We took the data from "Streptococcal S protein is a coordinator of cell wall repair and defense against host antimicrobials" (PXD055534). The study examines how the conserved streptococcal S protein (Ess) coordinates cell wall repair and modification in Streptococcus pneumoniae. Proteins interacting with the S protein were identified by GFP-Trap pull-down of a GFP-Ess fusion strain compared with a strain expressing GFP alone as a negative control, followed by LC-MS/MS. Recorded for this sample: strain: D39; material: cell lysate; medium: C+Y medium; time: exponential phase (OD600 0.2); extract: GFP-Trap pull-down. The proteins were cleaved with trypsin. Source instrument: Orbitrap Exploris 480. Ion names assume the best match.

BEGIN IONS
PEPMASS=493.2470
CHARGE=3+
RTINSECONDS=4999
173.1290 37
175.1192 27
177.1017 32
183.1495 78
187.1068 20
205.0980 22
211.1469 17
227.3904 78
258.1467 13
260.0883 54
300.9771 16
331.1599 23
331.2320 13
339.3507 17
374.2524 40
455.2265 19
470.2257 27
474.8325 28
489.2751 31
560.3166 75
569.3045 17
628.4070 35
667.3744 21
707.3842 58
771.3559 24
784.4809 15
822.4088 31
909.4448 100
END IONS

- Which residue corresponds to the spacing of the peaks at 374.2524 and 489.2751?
  The residue matching the gap of 115.0227 is aspartate (D), residue mass 115.0269.

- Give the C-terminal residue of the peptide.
  Arginine [R].

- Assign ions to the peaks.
  y1 +R at 175.1192 | y3 +AK at 374.2524 | y4 +D at 489.2751 | y5 +A at 560.3166 | y6 +F at 707.3842 | y7 +D at 822.4088 | y8 +S at 909.4448 | y8²⁺ at 455.2265 | b2 +PI at 211.1469 | b5 +SGD at 470.2257 | b8 +VSD at 771.3559 | a2 at 183.1495 | internal VS at 187.1068 | internal ISG at 258.1467 | internal SGD at 260.0883

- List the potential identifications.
  PISGDVSDFADAKR
Match probability: 99%

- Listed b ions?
  b2, b5 and b8.